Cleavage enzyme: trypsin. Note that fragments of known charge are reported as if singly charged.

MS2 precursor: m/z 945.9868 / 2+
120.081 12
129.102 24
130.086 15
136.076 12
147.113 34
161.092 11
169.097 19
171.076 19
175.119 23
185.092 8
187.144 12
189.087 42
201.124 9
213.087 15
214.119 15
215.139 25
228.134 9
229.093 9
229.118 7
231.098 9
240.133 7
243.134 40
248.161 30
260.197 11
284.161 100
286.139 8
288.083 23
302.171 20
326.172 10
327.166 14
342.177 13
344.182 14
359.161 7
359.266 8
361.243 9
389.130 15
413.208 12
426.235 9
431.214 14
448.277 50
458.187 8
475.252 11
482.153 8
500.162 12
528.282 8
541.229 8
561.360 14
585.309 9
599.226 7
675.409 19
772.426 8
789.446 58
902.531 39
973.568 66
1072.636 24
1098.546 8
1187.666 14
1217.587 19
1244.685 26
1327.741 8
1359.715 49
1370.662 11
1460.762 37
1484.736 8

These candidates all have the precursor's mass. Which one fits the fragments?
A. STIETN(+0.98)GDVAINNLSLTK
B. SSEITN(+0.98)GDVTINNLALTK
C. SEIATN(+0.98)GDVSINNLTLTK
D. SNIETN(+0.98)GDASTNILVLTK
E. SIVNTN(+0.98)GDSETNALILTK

Which one? A, STIETN(+0.98)GDVAINNLSLTK. Match counts for b and y ions: 17 for A, 3 for B, 3 for C, 3 for D and 4 for E.

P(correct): 99%
Annotated peaks: y1-H2O = 129.102, y1-NH3 = 130.086, y1 = 147.113, a2 = 161.092, b2-H2O = 171.076, int. TI-CO = 187.144, b2 = 189.087, int. LS = 201.124, int. ET-H2O = 213.087, int. TI = 215.139, int. IN = 228.134, int. NN = 229.093, int. ET = 231.098, int. IE = 243.134, y2 = 248.161, b3-H2O = 284.161, int. DVA = 286.139, int. N(+0.98)GD = 288.083, b3 = 302.171, int. TIE-H2O = 326.172, int. INN = 342.177, int. TIE = 344.182, y3 = 361.243, int. TN(+0.98)GD = 389.130, b4-H2O = 413.208, b4 = 431.214, y4 = 448.277, y5 = 561.360, y6 = 675.409, y7-NH3 = 772.426, y7 = 789.446, y8 = 902.531, y9 = 973.568, y10 = 1072.636, y11 = 1187.666, y12 = 1244.685, y13 = 1359.715, y14 = 1460.762